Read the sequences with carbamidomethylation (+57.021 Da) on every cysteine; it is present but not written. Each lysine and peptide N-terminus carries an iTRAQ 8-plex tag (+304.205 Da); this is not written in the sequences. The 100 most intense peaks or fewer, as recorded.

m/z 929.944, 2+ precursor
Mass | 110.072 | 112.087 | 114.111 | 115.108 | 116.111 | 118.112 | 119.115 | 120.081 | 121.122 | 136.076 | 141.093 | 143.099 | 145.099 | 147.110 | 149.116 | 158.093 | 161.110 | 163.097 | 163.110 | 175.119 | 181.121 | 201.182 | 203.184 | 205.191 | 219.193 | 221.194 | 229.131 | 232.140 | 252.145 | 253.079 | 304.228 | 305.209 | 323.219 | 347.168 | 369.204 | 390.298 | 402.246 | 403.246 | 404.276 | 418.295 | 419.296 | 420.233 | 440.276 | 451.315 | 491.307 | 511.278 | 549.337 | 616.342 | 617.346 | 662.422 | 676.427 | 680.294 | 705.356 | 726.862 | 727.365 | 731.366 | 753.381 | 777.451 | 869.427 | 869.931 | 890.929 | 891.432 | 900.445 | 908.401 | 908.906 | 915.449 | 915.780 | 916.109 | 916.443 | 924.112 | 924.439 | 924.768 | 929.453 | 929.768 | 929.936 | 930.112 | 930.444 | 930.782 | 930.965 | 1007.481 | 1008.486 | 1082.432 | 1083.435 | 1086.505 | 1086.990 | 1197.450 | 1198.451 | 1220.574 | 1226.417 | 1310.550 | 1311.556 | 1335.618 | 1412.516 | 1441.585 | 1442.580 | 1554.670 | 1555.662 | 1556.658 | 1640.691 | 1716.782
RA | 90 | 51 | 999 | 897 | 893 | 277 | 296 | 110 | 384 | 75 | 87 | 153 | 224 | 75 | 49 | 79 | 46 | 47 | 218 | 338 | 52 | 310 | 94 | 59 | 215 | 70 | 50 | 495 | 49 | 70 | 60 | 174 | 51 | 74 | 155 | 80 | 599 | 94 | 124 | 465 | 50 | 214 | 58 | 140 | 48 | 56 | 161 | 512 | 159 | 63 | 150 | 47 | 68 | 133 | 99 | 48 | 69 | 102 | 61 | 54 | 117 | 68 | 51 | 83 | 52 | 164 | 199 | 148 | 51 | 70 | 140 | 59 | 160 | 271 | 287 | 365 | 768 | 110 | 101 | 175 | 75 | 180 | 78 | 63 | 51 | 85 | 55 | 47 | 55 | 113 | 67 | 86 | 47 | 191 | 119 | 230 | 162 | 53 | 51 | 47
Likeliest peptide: LMLDCNQFGEDGR
Confidence in the match: firm
Other contenders: nothing close
Monoisotopic mass: 1857.8656 Da | Matched intensity: 42% | Bond coverage: 8 of 12 | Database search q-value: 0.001 | Protein: Ran-GTPase activating protein 1 C-terminal domain-containing protein (C7M84_001272, A0A3R7PR40) | Protein positions: 308-320 | Taxon: Penaeus vannamei | Stretches of unproven order: C5-Q7, F8-E10
Fragment assignments: imm R-NH3 112.087, reporter ion 114.111, reporter ion 115.108, reporter ion 116.111, reporter ion 118.112, reporter ion 119.115, reporter ion 121.122, y1-NH3+ 158.093, y1+ 175.119, y2+ 232.140, y3+ 347.168, a1+ 390.298, b1+ 418.295, b1+ iso1 419.296, b2+ 549.337, b3+ 662.422, y6+ 680.294, b4+ 777.451, prec++ 929.936, y9+ 1082.432, y9+ iso1 1083.435, y10+ 1197.450, y10+ iso1 1198.451, y11+ 1310.550, y11+ iso1 1311.556, y12+ 1441.585, y12+ iso1 1442.580

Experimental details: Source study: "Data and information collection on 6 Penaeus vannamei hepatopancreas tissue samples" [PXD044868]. Taxonomy: Penaeus vannamei. Experimental condition: material: hepatopancreas; treatment: white spot syndrome virus infection; time: 12 h post infection. Proteins were proteolysed with trypsin. Spectra from Q Exactive HF.